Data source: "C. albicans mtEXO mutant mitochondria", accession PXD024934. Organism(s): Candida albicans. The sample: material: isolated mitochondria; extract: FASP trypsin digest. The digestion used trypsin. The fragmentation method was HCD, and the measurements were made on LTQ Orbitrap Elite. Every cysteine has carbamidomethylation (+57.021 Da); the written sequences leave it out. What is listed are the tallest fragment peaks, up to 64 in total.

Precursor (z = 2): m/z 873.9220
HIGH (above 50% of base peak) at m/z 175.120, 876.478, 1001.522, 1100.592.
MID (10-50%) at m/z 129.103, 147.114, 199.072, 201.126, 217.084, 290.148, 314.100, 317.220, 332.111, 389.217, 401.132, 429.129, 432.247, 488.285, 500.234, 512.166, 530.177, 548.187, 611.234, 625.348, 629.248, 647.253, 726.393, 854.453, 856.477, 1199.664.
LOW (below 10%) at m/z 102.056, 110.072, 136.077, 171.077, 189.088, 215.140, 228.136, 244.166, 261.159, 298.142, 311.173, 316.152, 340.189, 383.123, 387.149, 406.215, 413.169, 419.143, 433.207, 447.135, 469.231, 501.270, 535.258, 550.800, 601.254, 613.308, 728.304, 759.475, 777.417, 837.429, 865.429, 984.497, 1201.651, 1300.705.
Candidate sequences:
1. ESDDTVVFQTHVVDR: 99%
Error: +4.2 ppm
Explained intensity: 66%
Bond coverage: 13 of 14
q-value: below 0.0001
Protein's organism: Candida albicans
Fragment ions: {"y1": 175.12, "y2": 290.15, "y3": 389.22, "y4": 488.29, "y5": 625.35, "y6": 726.39, "y7": 854.45, "y8": 1001.52, "y8(2+)": 501.27, "y9": 1100.59, "y9(2+)": 550.80, "y10": 1199.66, "y11": 1300.71, "b2": 217.08, "b3": 332.11, "b4": 447.14, "b5": 548.19, "b6": 647.25, "y7-NH3": 837.43, "y8-NH3": 984.50, "b2-H2O": 199.07, "b3-H2O": 314.10, "b4-H2O": 429.13, "b5-H2O": 530.18, "b6-H2O": 629.25, "a1": 102.06, "a2": 189.09, "a4": 419.14, "internal-TV": 201.13, "internal-DTV-H2O": 298.14, "internal-DTV": 316.15, "imm H": 110.07}